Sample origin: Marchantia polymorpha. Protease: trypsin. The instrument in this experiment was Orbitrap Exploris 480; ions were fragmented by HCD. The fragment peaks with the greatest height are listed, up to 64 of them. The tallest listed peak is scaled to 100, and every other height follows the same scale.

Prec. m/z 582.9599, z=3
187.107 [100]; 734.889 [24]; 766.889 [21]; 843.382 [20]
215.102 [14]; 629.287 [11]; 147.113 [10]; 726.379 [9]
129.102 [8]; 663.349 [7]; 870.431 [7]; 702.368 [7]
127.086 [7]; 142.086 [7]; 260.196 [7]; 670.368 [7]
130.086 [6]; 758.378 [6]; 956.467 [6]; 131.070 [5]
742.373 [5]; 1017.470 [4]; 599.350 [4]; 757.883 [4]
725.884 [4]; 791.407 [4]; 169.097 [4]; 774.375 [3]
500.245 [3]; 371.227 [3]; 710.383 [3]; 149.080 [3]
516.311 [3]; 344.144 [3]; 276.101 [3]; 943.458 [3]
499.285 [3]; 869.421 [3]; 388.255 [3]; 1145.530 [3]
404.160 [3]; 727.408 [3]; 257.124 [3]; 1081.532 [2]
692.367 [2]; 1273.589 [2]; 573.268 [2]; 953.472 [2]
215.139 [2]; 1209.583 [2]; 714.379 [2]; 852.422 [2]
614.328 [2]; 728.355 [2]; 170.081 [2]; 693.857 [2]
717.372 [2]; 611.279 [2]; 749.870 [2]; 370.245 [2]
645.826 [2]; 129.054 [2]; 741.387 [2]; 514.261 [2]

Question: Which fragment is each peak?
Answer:
129.102 → y1-H2O
130.086 → y1-NH3
147.113 → y1
187.107 → a2
215.102 → b2
257.124 → internal-QQ
260.196 → y2
276.101 → internal-QM[Oxidation]
344.144 → b3
370.245 → y3-H2O
371.227 → y3-NH3
388.255 → y3
404.160 → internal-QM[Oxidation]Q
499.285 → y4-NH3
500.245 → internal-IRDD
514.261 → internal-EIRD
516.311 → y4
599.350 → y5-CH4SO
645.826 → y10^2
663.349 → y5
670.368 → y11-CH4SO^2
693.857 → y11-NH3^2
702.368 → y11^2
727.408 → y6-CH4SO
728.355 → b6
734.889 → y12-CH4SO^2
757.883 → y12-H2O^2
758.378 → y12-NH3^2
766.889 → y12^2
774.375 → y6-NH3
791.407 → y6
843.382 → b7
956.467 → b8

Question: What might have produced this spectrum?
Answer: {"DVEIRDDIQM[Oxidation]QQLK": "99%"}

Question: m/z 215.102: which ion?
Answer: m/z 215.102 is labelled b2, which refers to the first 2 residues (DV), charge 1+.

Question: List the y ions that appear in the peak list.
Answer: y1, y2, y3, y4, y5, y6, y10, y11 and y12.

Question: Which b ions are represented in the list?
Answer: b2, b3, b6, b7 and b8.